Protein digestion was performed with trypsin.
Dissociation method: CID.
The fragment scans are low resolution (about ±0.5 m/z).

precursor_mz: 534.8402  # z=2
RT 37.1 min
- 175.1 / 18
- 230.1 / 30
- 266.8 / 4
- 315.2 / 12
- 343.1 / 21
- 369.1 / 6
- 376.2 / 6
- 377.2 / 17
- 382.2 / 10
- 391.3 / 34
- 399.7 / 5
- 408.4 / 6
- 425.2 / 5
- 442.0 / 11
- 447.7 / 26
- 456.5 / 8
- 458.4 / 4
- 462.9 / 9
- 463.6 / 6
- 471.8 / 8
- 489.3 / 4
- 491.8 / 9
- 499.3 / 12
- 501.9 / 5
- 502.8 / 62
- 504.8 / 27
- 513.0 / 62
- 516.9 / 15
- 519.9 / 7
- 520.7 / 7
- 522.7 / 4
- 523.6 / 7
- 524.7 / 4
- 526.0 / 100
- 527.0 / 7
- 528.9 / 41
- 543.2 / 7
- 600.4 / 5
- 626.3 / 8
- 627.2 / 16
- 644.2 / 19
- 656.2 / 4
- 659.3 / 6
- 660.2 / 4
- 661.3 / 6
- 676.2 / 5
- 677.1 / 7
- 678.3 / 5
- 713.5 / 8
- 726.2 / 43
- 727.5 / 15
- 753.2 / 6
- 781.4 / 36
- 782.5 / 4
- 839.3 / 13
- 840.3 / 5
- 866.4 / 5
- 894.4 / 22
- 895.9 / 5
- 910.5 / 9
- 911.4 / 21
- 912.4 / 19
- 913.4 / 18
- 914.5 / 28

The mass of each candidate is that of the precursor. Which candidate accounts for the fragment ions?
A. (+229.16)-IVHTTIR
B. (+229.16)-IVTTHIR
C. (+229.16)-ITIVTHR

B, (+229.16)-IVTTHIR. Matching b and y ions: 9 for A, 13 for B and 6 for C.

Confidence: probable, 95%
Fragment annotation:
mz,ion
175.1,y1
315.2,a1
343.1,b1
391.3,b5(2+)
425.2,y3
442.0,b2
447.7,b6(2+)
526.0,precursor-H2O(2+)
543.2,b3
626.3,b4-H2O
627.2,y5
644.2,b4
726.2,y6
781.4,b5
782.5,b5 13C
866.4,a6
894.4,b6